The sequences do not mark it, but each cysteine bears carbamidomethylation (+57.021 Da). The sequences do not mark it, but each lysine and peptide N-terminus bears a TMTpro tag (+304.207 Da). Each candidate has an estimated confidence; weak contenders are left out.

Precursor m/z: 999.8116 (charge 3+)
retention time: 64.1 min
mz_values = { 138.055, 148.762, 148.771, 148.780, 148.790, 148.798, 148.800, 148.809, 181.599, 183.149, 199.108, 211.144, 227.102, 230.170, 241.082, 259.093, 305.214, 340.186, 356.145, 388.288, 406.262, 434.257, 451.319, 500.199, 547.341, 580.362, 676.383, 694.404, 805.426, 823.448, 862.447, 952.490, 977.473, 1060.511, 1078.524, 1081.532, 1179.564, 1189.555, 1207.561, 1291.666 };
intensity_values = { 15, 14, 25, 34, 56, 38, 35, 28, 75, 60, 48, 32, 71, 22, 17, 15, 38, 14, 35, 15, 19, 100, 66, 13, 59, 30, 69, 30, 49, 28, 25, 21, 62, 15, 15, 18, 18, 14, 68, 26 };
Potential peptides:
1. EIEEGDTEPEEGSPLEEENEK (firm, 99%)
Modifications: only the fixed ones | Formula: C113[13C]14H199N25[15N]4O53 | Monoisotopic mass: 2996.4119 Da | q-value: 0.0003 | Precursor neutral mass: 2996.413 Da
Explained peaks: 451.319 [y1]; 580.362 [y2]; 694.404 [y3]; 823.448 [y4]; 952.490 [y5]; 1081.532 [y6]; 1291.666 [y8]; 434.257 [b1]; 547.341 [b2]; 676.383 [b3]; 805.426 [b4]; 862.447 [b5]; 977.473 [b6]; 1078.524 [b7]; 1207.561 [b8]; 1060.511 [b7-18]; 1189.555 [b8-18]; 406.262 [a1]; 1179.564 [a8]; 183.149 [internal PL-28]; 199.108 [internal EP-28]; 211.144 [internal PL]; 227.102 [internal EP]; 241.082 [internal EE-18]; 259.093 [internal EE]; 340.186 [internal PLE]; 356.145 [internal EPE]; 500.199 [internal PEEGS]; 305.214 [cleaved tag]

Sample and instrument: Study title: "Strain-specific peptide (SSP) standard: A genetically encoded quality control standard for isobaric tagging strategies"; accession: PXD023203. The sample material stems from Mus musculus. Conditions of this sample: material: liver; mixed channels: liver from 8 mouse strains (129S1/SvImJ, A/J, C57BL/6J, CAST/EiJ, NOD/ShiLtJ, NZO/HlLtJ, PWK/PhJ, WSB/EiJ). The digesting enzyme was trypsin. These are HCD spectra acquired on Orbitrap Eclipse.